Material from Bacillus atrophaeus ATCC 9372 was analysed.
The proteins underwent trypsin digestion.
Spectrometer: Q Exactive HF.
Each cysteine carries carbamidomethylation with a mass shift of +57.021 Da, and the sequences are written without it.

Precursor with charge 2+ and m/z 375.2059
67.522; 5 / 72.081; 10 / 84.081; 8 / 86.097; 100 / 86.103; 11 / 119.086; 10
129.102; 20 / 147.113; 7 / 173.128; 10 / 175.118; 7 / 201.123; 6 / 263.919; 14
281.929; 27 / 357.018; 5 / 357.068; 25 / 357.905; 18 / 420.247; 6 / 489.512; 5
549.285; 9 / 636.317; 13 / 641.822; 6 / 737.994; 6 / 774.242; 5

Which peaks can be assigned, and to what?
* 72.081 = immonium V
* 84.081 = immonium K-NH3
* 86.097 = immonium L/I
* 129.102 = y1-H2O
* 147.113 = y1
* 173.128 = a2
* 201.123 = b2
* 420.247 = y4
* 549.285 = y5
* 636.317 = y6

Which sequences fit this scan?
#1 LSESSVK (0.99)

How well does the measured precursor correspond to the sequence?
The theoretical value, m/z 375.2056, yields a relative error of +0.8 ppm.

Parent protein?
cysteine-S-conjugate beta-lyase (BATR1942_13565, A0ABN3ZDB3), residues 156 to 162.